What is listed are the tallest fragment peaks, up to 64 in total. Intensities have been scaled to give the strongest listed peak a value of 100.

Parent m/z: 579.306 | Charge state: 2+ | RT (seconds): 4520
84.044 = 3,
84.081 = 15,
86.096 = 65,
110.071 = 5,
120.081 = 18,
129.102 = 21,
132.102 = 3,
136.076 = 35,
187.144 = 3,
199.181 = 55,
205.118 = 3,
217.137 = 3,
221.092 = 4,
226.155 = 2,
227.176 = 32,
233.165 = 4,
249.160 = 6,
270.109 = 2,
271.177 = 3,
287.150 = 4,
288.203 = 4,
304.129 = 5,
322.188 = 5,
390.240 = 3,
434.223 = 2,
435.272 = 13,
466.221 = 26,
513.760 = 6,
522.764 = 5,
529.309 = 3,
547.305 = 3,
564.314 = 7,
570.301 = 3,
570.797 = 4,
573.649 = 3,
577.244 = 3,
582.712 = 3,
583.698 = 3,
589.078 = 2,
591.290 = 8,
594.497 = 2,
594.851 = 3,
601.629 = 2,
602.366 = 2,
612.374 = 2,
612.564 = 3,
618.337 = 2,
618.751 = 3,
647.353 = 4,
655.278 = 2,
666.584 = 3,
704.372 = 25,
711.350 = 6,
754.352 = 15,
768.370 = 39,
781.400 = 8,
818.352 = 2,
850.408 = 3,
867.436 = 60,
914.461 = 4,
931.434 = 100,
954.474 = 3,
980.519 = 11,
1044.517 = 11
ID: ILYGM(ox)EFRL
Confidence in the match: secure, 99%
Modified residues: oxidation on M5 | Calculated monoisotopic mass: 1156.5951 Da | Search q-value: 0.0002 | Protein: 1-phosphatidylinositol 4,5-bisphosphate phosphodiesterase gamma-1 (PLCG1, P19174) | Protein's organism: Homo sapiens | Precursor neutral mass: 1156.597 Da
Identified fragments:
- 931.434: y7
- 86.096: Imm-L/I
- 867.436: y7-CH4SO
- 199.181: a2
- 768.370: y6
- 136.076: Imm-Y
- 227.176: b2
- 466.221: y7++
- 704.372: y6-CH4SO
- 120.081: Imm-F
- 435.272: y3
- 1044.517: y8
- 980.519: y8-CH4SO
- 564.314: y4
- 513.760: b8++
- 711.350: y5
- 522.764: y8++
- 570.797: parent-NH3++
- 288.203: y2
- 647.353: y5-CH4SO
- 221.092: YG internal
- 271.177: y2-NH3
- 132.102: y1
- 390.240: b3
- 547.305: parent-CH4SO++
- 570.301: parent-H2O++
- 84.044: Imm-E-H2O
- 434.223: y7-CH4SO++

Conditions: Sample from Homo sapiens. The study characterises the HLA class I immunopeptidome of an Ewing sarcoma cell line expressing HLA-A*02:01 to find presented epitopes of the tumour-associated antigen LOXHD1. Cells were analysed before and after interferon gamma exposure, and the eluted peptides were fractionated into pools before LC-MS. Recorded for this sample: run type: fraction series; strain: SK-N-MC expressing HLA-A*02:01; material: cells; health: Ewing sarcoma; treatment: interferon gamma; dose: 100 IU/mL; time: 24 h; extract: HLA class I peptides (bb7.2 immunoprecipitation); fraction: 6. Digestion: none; peptides measured without protease treatment. For these measurements the instrument was Orbitrap Fusion and fragmentation was done by HCD.